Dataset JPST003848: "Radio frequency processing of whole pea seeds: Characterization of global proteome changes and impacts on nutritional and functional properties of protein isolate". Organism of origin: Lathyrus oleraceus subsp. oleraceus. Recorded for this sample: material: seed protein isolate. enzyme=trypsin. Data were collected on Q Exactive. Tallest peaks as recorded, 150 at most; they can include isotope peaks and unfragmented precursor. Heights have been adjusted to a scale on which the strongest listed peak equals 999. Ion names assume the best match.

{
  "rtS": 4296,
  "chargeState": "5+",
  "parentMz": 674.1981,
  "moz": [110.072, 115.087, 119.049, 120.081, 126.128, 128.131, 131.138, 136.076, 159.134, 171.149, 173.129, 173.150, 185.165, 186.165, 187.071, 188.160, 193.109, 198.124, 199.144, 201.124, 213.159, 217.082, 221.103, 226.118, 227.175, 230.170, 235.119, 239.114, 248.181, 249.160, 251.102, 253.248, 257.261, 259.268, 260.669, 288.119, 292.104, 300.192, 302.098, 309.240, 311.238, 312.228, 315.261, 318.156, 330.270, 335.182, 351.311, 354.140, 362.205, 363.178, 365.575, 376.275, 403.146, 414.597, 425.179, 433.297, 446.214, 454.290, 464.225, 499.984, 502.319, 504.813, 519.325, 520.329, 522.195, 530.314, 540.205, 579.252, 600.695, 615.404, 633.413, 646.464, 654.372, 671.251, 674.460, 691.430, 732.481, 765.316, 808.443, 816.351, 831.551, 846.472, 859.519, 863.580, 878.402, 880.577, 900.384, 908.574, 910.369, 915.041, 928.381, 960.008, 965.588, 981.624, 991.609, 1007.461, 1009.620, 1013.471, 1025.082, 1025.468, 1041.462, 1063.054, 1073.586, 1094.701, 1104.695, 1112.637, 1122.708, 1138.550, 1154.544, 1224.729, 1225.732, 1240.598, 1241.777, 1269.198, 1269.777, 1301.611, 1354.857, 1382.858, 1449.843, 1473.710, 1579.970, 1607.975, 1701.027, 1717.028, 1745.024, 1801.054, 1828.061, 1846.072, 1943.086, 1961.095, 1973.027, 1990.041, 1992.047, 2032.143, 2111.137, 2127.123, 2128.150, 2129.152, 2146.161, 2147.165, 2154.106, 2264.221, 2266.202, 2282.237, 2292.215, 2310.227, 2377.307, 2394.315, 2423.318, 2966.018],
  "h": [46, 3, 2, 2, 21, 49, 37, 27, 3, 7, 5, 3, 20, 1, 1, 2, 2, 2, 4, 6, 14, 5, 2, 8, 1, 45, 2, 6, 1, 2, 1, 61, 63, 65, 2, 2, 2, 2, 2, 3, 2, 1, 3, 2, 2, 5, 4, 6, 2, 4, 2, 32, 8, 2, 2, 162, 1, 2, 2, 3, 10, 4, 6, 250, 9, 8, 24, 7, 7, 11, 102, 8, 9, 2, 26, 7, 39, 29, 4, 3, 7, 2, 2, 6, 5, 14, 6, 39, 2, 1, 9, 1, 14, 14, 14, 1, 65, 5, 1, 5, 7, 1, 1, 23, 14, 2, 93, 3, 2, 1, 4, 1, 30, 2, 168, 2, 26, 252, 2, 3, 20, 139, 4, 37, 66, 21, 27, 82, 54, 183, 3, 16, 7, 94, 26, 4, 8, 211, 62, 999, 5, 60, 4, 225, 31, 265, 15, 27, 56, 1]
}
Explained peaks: y1 +K[TMT6plex] at 376.275, y2 +G at 433.297, y3 +S at 520.329, y3++ at 260.669, y4 +L at 633.413, y5 +V at 732.481, y6 +V at 831.551, b4 at 908.574, b5 +T at 1009.620, b6 +I at 1122.708, b7 +F at 1269.777, b8 +L at 1382.858, b10 +PQ at 1607.975, b11 +H at 1745.024, b12 +T at 1846.072, b13 +D at 1961.095, b13+++ at 654.372, b14 +A at 2032.143, b15 +D at 2147.165, b16 +Y at 2310.227, b17 +I at 2423.318, b17+++ at 808.443, y3-H2O at 502.319, y4-H2O at 615.404, b5-H2O at 991.609, b6-H2O at 1104.695, b12-H2O at 1828.061, b13-H2O at 1943.086, b15-H2O at 2129.152, b16-H2O at 2292.215, a2 at 646.464, a4 at 880.577, a5 at 981.624, a6 at 1094.701, a7 at 1241.777, a8 at 1354.857, a10 at 1579.970, a11 at 1717.028, a16 at 2282.237, internal-VV-CO at 171.149, internal-LS-CO at 173.129, internal-LV-CO at 185.165, internal-DA at 187.071, internal-PQ-CO at 198.124, internal-VV at 199.144, internal-LS at 201.124, internal-LV at 213.159, internal-TD at 217.082, internal-HT-H2O at 221.103, internal-PQ at 226.118, internal-IL at 227.175, internal-PH at 235.119, internal-HT at 239.114, internal-TDA at 288.119, internal-VLS at 300.192, internal-DAD at 302.098, internal-LVV at 312.228, internal-HTD at 354.140, internal-TIF at 362.205, internal-PQH at 363.178, internal-TDAD at 403.146, internal-HTDA at 425.179, internal-PQHT at 464.225, internal-PQHTD at 579.252, immonium H at 110.072, immonium F at 120.081, immonium Y at 136.076, whole tag at 230.170, reporter at 126.128, reporter at 128.131, reporter at 131.138
Proposed peptide: [TMT6plex]-SK[TMT6plex]PHTIFLPQHTDADYILVVLSGK[TMT6plex] [0.99]
Molecular formula: C148[13C]12H255N34[15N]3O41 | Precursor error: +6.6 ppm | Bonds covered: 19 of 23 | Measured neutral mass: 3365.954 Da